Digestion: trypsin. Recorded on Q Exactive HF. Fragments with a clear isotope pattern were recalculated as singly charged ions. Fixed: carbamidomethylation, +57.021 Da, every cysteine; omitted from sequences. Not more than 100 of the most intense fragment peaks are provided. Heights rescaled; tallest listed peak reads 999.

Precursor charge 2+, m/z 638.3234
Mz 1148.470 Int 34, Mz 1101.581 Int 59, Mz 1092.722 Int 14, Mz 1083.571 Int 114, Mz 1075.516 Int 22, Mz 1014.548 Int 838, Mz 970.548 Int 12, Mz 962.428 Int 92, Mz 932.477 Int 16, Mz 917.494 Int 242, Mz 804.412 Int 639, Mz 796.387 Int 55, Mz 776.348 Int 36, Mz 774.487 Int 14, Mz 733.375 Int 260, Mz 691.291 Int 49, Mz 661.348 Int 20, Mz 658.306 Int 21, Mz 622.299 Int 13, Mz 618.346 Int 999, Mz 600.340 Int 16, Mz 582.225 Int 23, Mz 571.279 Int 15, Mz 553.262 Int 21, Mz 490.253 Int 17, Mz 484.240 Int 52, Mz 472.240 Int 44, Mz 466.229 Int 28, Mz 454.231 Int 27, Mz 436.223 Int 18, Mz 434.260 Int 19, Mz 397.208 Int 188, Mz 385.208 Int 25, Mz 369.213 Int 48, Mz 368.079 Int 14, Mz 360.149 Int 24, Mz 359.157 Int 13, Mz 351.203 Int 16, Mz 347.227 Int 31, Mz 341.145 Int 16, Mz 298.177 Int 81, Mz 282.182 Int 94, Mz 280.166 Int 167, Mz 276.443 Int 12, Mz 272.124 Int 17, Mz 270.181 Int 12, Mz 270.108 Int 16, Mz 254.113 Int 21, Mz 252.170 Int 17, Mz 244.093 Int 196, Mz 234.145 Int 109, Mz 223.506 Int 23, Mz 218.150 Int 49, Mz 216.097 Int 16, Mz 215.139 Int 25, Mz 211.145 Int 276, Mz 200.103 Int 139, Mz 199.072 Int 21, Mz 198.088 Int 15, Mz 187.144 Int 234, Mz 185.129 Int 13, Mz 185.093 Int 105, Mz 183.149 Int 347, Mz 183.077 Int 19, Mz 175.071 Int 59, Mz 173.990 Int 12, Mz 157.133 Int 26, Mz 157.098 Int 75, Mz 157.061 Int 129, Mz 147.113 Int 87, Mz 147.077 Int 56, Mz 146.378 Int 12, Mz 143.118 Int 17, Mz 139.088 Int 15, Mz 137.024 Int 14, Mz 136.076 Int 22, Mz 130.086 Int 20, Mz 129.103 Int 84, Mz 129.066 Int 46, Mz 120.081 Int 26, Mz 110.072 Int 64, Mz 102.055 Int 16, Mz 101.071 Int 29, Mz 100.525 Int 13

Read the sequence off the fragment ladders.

The precursor's neutral mass is 1274.632 Da, given m/z 638.3234 and charge 2+.

Reading the y ions from the C-terminus, with water plus a proton (19.018) as the start:
y1 147.113: +128.095 = K
y2 234.145: +87.032 = S
y3 347.227: +113.082 = L/I
y4 434.260: +87.033 = S
y6 618.346: +184.086 = a gap, perhaps P + S
y7 733.375: +115.029 = D
y8 804.412: +71.037 = A
y9 917.494: +113.082 = L/I
y10 1014.548: +97.054 = P
y11 1101.581: +87.033 = S
From the final y ion to the full peptide (MH+): 174.06 = maybe S + S

b series, read from the N-terminus, starting from a proton (1.007):
b2 175.071: +174.064 = maybe S + S
b4 359.157: +184.086 = a gap, perhaps P + S
b5 472.240: +113.083 = L/I
b? 658.306: +186.066 = a gap, perhaps W, or A + D, or E + G

What the steps support is <174.064>SPLAD<184.086>SLSK; they leave the rest open. L stands for leucine or isoleucine, which have the same mass.

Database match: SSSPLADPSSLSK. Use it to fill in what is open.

174.064 Da is SS, whose residues add up to 174.064.
184.086 Da is PS, whose residues add up to 184.085.
Its calculated mass is 1274.635 Da, and the precursor gives 1274.632.

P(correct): 99%
Ion assignments: y1-H2O+ = 129.103, y1-NH3+ = 130.086, a2+ = 147.077, y1+ = 147.113, b2-H2O+ = 157.061, internal SP-CO = 157.098, internal LA-CO = 157.133, b2+ = 175.071, internal PL-CO = 183.149, internal SP = 185.093, internal LA = 185.129, internal PL = 211.145, y2+ = 234.145, b3-H2O+ = 244.093, internal SSP-H2O = 254.113, internal SSP = 272.124, internal SPL-H2O = 280.166, internal PLA = 282.182, internal SPL = 298.177, b4-H2O+ = 341.145, y3+ = 347.227, b4+ = 359.157, internal SPLA = 369.213, internal SSPL = 385.208, internal PLAD = 397.208, y4+ = 434.260, b5-H2O+ = 454.231, b5+ = 472.240, y6-H2O+ = 600.340, y6+ = 618.346, b7+ = 658.306, y7+ = 733.375, y8+ = 804.412, y9+ = 917.494, y10+ = 1014.548, y11-H2O+ = 1083.571, y11+ = 1101.581